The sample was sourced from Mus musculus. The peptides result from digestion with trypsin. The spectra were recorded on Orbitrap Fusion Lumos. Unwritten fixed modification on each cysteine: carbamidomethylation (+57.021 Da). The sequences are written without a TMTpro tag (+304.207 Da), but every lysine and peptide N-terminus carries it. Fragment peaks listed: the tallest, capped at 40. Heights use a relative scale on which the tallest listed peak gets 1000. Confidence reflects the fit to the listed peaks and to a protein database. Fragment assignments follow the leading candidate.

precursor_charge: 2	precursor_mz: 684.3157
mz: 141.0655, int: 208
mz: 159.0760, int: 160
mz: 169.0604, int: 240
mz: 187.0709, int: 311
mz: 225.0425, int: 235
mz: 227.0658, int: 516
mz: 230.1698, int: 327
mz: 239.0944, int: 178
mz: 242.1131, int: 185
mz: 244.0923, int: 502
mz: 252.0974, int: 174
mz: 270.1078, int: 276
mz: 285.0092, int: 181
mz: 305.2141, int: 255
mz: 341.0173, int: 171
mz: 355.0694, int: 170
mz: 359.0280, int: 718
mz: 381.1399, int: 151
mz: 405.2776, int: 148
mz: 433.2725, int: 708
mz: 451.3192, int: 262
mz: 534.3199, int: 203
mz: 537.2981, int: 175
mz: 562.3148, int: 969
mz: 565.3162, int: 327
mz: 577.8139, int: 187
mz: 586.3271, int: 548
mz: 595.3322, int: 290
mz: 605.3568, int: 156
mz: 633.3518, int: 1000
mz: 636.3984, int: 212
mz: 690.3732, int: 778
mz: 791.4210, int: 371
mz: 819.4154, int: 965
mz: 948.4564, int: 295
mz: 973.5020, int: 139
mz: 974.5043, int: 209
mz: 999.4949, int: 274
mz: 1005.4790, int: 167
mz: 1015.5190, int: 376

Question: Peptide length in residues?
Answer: A total of 10 residues.

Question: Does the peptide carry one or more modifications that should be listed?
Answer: The answer is no.

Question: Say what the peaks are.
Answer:
int. GT-H2O	141.0655
int. GT	159.0760
int. GE-H2O	169.0604
int. GE	187.0709
y2-H2O	244.0923
whole tag	305.2141
a1	405.2776
b1	433.2725
a2	534.3199
b2	562.3148
a3	605.3568
b3	633.3518
b4	690.3732
a5	791.4210
b5	819.4154
b6	948.4564
b7	1005.4790

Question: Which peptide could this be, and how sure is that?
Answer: QEAGEEGTEN
Confidence: 99%

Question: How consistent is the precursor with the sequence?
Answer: The m/z calculates to 684.3159, so the error is -0.3 ppm.

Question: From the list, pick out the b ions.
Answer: b1, b2, b3, b4, b5, b6 and b7.

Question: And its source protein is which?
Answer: Isoform 2 of High mobility group nucleosome-binding domain-containing protein 3 (Hmgn3, Q9DCB1-2), residues 68 to 77.